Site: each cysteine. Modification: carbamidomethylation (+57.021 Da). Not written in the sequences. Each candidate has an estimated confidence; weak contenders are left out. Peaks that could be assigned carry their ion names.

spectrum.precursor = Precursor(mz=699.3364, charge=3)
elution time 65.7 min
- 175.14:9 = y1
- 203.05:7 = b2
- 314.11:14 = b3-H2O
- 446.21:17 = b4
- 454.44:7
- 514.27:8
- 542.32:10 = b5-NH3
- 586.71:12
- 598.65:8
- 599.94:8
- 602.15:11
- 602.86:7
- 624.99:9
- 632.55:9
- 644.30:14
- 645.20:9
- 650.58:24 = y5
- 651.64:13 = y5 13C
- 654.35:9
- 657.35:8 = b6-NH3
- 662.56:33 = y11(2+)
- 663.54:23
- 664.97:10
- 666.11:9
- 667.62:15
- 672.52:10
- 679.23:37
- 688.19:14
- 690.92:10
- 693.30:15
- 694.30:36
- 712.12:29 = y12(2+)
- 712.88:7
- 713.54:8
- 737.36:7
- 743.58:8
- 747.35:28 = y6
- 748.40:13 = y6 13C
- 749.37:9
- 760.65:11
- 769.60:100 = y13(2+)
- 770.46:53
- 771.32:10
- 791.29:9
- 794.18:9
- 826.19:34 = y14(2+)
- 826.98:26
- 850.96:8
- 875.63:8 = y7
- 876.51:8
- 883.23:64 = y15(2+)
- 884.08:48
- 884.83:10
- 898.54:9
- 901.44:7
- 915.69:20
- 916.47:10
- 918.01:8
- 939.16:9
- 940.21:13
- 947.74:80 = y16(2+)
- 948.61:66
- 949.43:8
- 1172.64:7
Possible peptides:
1) TTENIDVSM(ox)DVKPSWTTR (99%)
Mods: oxidation on M9 | Monoisotopic mass: 2094.9892 Da | Intensity explained: 42% | Backbone bonds with an ion: 10 of 17 | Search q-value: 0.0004 | Protein match: Transmembrane protein 237 (TMEM237, Q96Q45) | Taxon: Homo sapiens | Neutral mass: 2094.987 Da

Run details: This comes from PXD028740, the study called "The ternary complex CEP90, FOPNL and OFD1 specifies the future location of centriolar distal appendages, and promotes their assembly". Source organism: Homo sapiens. Peptides were generated by digestion with trypsin. For these measurements the instrument was Orbitrap Fusion and fragmentation was done by CID. The fragment scans are low resolution (about ±0.5 m/z).